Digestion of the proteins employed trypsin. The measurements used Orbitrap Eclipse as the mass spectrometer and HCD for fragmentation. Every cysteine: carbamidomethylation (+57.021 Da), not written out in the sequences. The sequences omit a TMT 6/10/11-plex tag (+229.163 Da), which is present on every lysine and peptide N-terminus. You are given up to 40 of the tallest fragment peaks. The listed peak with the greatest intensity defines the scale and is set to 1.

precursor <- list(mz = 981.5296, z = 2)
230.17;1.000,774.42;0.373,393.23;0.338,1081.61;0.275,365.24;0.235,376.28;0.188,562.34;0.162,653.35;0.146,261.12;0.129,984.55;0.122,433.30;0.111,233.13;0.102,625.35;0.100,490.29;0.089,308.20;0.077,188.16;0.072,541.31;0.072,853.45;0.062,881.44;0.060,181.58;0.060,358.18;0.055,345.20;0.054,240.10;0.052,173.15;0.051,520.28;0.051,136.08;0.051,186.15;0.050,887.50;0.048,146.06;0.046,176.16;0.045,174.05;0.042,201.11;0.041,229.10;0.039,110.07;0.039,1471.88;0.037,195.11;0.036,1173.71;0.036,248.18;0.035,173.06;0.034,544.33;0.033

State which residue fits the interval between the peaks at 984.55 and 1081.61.
A residue mass of 97.05, that of proline (P), matches the observed gap of 97.06.

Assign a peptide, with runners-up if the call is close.
YPYPMPPLPDEGK - 0.99

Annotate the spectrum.
imm Y 136.08 | int(PP) 195.11 | int(PM-CO) 201.11 | int(PM) 229.10 | intact tag 230.17 | int(PY-CO) 233.13 | int(PY) 261.12 | int(PPL) 308.20 | int(PYP) 358.18 | a(1) 365.24 | y(1) 376.28 | b(1) 393.23 | y(2) 433.30 | b(2) 490.29 | int(PPLPD) 520.28 | y(8)++ 541.31 | y(3)-H2O 544.33 | y(3) 562.34 | a(3) 625.35 | b(3) 653.35 | y(5) 774.42 | a(5) 853.45 | b(5) 881.44 | y(6) 887.50 | y(7) 984.55 | y(8) 1081.61

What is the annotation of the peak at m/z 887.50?
m/z 887.50 is y(6): the last 6 residues (LPDEGK), charge 1+.